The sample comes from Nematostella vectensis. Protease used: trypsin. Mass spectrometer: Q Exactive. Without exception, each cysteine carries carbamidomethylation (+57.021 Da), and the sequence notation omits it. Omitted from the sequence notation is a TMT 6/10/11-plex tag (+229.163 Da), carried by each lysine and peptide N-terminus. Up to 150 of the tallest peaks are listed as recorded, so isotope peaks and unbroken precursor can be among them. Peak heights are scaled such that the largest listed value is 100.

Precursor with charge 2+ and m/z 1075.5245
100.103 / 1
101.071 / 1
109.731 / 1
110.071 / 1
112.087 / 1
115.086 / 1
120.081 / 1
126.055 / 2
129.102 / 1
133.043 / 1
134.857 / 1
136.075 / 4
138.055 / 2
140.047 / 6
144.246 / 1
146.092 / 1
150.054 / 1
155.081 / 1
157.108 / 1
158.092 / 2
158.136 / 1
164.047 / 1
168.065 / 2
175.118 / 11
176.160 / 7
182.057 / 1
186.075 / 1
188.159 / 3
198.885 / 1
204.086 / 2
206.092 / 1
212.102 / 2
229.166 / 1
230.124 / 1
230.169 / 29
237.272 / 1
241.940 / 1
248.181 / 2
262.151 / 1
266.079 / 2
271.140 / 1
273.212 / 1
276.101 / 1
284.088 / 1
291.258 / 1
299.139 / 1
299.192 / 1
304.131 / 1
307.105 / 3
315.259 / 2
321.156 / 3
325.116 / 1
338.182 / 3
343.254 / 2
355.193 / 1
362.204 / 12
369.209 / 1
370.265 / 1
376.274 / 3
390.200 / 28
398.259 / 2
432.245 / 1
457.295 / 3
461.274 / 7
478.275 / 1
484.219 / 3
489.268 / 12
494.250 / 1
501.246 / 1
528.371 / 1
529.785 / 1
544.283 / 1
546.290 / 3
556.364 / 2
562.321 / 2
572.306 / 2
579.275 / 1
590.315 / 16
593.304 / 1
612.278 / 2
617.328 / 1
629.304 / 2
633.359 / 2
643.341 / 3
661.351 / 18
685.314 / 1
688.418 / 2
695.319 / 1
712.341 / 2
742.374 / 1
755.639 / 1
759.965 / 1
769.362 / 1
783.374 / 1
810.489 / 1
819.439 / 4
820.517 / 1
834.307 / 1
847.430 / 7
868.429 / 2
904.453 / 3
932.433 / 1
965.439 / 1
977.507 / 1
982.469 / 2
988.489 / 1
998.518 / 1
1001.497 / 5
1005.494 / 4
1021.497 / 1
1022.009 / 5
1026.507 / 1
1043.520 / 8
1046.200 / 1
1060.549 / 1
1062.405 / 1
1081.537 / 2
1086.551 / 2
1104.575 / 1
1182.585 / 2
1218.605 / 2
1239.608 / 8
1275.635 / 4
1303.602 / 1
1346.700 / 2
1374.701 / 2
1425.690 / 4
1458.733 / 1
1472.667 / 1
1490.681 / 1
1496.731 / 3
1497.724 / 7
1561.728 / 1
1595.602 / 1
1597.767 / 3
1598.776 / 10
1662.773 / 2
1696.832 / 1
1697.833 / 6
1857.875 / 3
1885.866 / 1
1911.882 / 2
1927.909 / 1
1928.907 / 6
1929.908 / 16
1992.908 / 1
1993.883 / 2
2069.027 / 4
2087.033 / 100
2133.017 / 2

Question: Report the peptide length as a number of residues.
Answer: Residue count: 16.

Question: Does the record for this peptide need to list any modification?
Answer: Yes, it is modified: oxidation on M12.

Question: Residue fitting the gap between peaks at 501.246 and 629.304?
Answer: Gap: 128.058 | Match: glutamine (Q) | Residue mass: 128.059

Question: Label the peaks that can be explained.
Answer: [(101.07, "Q immonium"), (112.09, "R-NH3 immonium"), (133.04, "C(cam) immonium"), (136.08, "Y immonium"), (157.11, "y(1)-H2O"), (158.09, "y(1)-NH3"), (175.12, "y(1)"), (230.17, "intact tag"), (271.14, "int. VNG"), (304.13, "int. GVM[+15.9949]"), (321.16, "y(2)-NH3"), (338.18, "y(2)"), (362.20, "a(1)"), (390.20, "b(1)"), (461.27, "a(2)"), (484.22, "y(3)-NH3"), (489.27, "b(2)"), (501.25, "y(3)"), (562.32, "a(3)"), (572.31, "b(3)-H2O"), (590.32, "b(3)"), (612.28, "y(4)-NH3"), (629.30, "y(4)"), (633.36, "a(4)"), (643.34, "b(4)-H2O"), (661.35, "b(4)"), (712.34, "y(5)-CH4SO"), (819.44, "a(5)"), (847.43, "b(5)"), (868.43, "y(7)-CH4SO"), (904.45, "b(6)"), (932.43, "y(7)"), (977.51, "a(7)"), (982.47, "y(8)-CH4SO"), (1005.49, "b(7)"), (1043.52, "p-CH4SO++"), (1081.54, "y(9)-CH4SO"), (1086.55, "b(8)-H2O"), (1104.58, "b(8)"), (1182.59, "y(10)-CH4SO"), (1218.61, "b(9)"), (1239.61, "y(11)-CH4SO"), (1275.64, "b(10)"), (1303.60, "y(11)"), (1346.70, "a(11)"), (1374.70, "b(11)"), (1425.69, "y(12)-CH4SO"), (1472.67, "y(12)-NH3"), (1496.73, "y(13)-CH4SO"), (1597.77, "y(14)-CH4SO"), (1696.83, "y(15)-CH4SO")]

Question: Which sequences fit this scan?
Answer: CVTAWGTVNGVM[+15.9949]QYYR - 0.99